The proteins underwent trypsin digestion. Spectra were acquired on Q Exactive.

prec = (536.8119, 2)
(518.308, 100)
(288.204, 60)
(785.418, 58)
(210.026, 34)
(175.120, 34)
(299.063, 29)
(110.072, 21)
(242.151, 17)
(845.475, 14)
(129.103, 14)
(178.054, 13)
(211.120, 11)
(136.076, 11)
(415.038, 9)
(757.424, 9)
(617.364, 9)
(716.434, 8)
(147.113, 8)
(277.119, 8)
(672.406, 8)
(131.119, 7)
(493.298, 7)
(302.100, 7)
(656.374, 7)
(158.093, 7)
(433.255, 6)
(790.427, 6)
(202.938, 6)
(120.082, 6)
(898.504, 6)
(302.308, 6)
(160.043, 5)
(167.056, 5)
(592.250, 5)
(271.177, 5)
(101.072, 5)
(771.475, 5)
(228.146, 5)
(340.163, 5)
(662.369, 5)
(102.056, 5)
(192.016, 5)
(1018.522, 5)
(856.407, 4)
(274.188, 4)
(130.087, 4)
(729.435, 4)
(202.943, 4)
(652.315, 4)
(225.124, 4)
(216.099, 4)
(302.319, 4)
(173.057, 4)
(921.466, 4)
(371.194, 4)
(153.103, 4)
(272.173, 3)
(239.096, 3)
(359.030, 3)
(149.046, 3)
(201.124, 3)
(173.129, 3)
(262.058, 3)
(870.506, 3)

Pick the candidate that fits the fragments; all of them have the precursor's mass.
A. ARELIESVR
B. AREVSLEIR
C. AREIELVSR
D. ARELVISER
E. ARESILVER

Answer B: AREVSLEIR. A count of matched b and y ions gives 6 for A, 9 for B, 5 for C, 5 for D and 5 for E.

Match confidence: firm, 99%
Annotated peaks: 175.120 = y1 | 288.204 = y2 | 617.364 = y5 | 716.434 = y6 | 845.475 = y7 | 228.146 = b2 | 656.374 = b6 | 785.418 = b7 | 898.504 = b8 | 158.093 = y1-NH3 | 271.177 = y2-NH3 | 211.120 = b2-NH3 | 340.163 = b3-NH3 | 757.424 = a7 | 870.506 = a8 | 102.056 = imm. E